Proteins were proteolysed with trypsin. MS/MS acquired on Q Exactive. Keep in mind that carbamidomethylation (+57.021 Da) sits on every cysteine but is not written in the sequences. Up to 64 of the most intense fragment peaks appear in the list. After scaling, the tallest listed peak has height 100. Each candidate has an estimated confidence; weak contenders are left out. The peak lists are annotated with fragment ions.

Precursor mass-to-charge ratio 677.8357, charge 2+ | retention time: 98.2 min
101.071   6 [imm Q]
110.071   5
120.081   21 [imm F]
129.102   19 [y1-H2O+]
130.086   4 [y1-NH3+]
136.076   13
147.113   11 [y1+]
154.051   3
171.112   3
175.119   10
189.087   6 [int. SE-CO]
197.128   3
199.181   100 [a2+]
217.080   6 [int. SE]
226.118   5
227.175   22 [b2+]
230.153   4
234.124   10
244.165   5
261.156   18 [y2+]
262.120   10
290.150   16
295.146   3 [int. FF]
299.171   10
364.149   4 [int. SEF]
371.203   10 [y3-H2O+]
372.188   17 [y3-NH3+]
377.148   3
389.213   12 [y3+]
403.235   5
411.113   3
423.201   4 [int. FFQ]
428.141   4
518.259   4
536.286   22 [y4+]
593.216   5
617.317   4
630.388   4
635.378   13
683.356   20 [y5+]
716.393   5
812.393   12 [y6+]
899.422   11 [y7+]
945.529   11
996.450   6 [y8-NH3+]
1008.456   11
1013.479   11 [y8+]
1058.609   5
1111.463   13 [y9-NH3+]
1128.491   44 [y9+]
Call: LIDNSEFFQNK
Estimated confidence: very high, 99%
PTMs: none | Elemental formula: C61H91N15O20 | Theoretical neutral mass: 1353.6565 Da | Mass error: +0.3 ppm | Observed mass: 1353.657 Da